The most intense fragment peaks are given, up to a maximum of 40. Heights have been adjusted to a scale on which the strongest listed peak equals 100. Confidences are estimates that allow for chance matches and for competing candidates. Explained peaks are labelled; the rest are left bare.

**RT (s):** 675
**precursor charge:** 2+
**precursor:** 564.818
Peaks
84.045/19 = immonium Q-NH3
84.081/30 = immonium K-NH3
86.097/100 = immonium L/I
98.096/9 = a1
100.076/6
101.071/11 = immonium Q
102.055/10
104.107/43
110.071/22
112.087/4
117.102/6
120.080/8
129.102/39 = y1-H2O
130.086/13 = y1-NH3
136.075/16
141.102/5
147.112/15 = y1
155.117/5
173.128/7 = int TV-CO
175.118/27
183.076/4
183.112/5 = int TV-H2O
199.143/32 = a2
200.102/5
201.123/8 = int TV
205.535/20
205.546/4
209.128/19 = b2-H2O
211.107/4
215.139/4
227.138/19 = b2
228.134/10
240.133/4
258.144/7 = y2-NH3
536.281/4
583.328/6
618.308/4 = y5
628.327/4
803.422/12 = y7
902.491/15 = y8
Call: [Delta:H(2)C(2)]-VTVGKDDIQK (very low)
Observed mass: 1127.621 Da

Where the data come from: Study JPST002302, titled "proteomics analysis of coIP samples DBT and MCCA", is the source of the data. This sample is of Mus musculus origin. Recorded for this sample: genotype: wild type; treatment: anti-MCCA antibody pull-down. The digest was prepared with trypsin. Instrument = Q Exactive; fragmentation = HCD.